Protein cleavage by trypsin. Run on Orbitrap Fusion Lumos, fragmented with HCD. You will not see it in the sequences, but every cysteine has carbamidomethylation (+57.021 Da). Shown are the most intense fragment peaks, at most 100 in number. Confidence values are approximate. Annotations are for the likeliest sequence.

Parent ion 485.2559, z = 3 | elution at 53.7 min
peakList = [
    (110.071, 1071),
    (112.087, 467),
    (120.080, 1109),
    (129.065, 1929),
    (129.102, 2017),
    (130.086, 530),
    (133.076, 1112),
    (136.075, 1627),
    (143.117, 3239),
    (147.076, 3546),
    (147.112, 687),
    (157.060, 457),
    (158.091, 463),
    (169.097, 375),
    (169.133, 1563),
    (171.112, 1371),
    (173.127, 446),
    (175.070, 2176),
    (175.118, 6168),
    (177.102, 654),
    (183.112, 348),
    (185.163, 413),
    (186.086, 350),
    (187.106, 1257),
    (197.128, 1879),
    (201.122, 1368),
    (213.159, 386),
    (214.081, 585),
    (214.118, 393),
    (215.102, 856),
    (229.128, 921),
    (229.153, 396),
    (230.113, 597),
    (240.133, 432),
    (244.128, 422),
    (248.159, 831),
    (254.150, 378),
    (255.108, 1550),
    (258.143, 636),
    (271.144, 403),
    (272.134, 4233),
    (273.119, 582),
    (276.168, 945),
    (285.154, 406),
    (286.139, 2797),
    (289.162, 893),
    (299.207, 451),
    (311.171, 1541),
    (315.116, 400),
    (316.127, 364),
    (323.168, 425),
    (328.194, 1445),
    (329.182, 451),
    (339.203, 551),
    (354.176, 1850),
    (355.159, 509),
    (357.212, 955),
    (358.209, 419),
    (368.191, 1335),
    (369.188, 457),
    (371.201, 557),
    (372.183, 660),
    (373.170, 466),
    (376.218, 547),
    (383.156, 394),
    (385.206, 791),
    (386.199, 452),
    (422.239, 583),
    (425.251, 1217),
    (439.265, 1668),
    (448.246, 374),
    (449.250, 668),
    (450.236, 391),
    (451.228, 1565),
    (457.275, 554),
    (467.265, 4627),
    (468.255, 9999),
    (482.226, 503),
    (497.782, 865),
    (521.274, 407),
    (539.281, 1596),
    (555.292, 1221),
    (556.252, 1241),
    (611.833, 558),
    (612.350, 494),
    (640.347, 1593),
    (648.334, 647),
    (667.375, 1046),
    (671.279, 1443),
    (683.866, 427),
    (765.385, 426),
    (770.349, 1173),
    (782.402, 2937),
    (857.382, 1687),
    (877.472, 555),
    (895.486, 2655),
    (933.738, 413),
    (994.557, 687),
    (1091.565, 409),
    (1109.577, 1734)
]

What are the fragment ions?
y1 +K: 147.112
y2 +T: 248.159
y3 +Q: 376.218
y4 +Y: 539.281
y5 +K: 667.375
y6 +D: 782.402
y7 +I: 895.486
y7²⁺: 448.246
y8 +V: 994.557
y8²⁺: 497.782
y9 +D: 1109.577
y9²⁺: 555.292
y10²⁺ +I: 611.833
y11²⁺ +G: 640.347
y12²⁺ +S: 683.866
b2 +SS: 175.070
y1-H2O: 129.102
y1-NH3: 130.086
y3-H2O: 358.209
y4-H2O: 521.274
y6-NH3: 765.385
y7-H2O: 877.472
y9-H2O: 1091.565
b2-H2O: 157.060
b3-H2O: 214.081
a2: 147.076
internal-SGI-H2O: 240.133
internal-SGI: 258.143
internal-GID: 286.139
internal-IDK: 357.212
internal-SGID: 373.170
internal-GIDV: 385.206
immonium Y: 136.075

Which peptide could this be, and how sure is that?
SSGIDVIDKYQTK - 99%